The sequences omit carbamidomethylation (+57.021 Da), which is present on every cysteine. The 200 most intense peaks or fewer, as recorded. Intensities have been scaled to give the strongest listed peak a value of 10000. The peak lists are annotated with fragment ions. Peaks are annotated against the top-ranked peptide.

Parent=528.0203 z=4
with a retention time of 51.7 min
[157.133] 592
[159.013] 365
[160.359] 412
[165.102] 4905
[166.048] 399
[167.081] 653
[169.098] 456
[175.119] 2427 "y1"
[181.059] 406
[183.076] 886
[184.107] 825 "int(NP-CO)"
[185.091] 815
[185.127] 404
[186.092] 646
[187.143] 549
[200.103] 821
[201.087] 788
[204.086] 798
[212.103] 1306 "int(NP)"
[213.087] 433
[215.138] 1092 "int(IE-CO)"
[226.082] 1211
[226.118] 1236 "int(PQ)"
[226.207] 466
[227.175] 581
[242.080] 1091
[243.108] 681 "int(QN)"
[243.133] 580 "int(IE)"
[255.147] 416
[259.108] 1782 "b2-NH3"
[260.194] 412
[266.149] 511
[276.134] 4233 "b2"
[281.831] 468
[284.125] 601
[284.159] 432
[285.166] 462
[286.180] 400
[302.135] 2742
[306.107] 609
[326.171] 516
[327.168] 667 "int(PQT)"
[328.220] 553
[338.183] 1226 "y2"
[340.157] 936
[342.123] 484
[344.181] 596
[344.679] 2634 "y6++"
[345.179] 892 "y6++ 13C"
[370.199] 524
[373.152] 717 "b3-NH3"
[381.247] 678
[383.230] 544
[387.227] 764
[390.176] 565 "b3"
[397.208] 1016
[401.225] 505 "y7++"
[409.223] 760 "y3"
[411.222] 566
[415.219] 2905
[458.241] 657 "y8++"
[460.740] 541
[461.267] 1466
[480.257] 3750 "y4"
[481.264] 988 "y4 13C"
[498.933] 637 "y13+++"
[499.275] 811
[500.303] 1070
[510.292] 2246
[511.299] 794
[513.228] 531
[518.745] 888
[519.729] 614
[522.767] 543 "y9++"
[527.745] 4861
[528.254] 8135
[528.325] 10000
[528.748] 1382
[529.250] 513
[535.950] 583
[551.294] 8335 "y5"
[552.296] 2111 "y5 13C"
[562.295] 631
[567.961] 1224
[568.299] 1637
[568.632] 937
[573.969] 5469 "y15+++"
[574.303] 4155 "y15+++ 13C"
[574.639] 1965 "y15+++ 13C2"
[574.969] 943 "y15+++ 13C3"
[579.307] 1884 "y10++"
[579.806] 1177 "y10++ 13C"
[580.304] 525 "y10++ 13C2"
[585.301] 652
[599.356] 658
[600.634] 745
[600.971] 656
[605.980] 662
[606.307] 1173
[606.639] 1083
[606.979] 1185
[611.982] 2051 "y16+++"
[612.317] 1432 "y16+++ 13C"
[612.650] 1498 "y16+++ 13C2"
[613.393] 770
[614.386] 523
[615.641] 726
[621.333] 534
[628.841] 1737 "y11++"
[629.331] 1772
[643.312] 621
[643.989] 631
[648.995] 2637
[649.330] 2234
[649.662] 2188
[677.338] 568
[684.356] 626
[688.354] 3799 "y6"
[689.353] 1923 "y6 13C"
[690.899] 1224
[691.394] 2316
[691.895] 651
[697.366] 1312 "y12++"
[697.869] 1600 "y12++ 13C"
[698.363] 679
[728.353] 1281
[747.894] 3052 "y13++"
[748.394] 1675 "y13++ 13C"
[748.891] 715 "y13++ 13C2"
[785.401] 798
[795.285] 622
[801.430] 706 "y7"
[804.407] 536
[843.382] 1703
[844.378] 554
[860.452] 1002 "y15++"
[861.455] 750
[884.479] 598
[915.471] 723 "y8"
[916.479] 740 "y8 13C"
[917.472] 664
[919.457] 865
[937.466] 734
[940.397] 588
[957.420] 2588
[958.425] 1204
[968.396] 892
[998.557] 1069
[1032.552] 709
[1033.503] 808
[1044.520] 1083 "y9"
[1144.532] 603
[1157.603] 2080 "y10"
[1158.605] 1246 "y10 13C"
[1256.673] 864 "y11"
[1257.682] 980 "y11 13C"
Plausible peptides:
- FQNPQTHVIENLHAAAYR | 0.99
Mods: none; Chemical formula: C94H141N29O27; Precursor mass error: -1.5 ppm; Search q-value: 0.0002; From protein: Cytochrome b-c1 complex subunit 2, mitochondrial (UQCRC2, P22695); Taxon: Homo sapiens; Order taken from the database: F1-Q2, P4-Q5

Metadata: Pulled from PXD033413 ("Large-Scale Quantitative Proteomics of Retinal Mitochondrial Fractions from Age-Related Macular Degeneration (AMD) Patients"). Sampled organism(s): Homo sapiens. Conditions of this sample: material: retinal pigment epithelium, organelle-enriched fraction; clinical group: early AMD (Minnesota Grading System stage 2). Protease used: trypsin. The instrument was Orbitrap Fusion Lumos.